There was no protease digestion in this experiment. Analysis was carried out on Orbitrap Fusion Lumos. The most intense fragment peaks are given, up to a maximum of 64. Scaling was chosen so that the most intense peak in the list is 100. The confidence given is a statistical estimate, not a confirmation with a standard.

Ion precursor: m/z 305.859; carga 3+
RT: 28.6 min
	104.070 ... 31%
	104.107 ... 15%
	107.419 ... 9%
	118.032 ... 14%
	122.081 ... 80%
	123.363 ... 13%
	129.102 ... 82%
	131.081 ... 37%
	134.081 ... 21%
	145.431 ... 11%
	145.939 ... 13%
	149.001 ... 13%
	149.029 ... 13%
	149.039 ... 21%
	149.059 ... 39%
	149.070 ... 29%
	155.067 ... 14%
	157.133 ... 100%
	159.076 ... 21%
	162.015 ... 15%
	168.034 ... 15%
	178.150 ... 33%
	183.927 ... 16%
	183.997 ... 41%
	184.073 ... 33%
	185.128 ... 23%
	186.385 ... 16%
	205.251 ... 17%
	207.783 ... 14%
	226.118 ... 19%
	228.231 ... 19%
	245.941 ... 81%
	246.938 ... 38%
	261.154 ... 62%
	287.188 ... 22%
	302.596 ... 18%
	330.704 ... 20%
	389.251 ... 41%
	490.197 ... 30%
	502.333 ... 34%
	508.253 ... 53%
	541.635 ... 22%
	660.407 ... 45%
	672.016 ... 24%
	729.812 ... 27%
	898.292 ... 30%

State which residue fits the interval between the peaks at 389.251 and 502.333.
Gap 113.082: leucine or isoleucine (L/I), residue mass 113.084.

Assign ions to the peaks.
261.154,y2
131.081,y2++
389.251,y3
502.333,y4
287.188,y5++
660.407,y6
330.704,y6++
185.128,b2
129.102,y1-H2O
157.133,a2

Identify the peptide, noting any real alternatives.
ALASALKNK
Confidence: high

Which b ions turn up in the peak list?
b2.

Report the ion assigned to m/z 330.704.
m/z 330.704 is due to y6++, that is, the last 6 residues (SALKNK), charge 2+.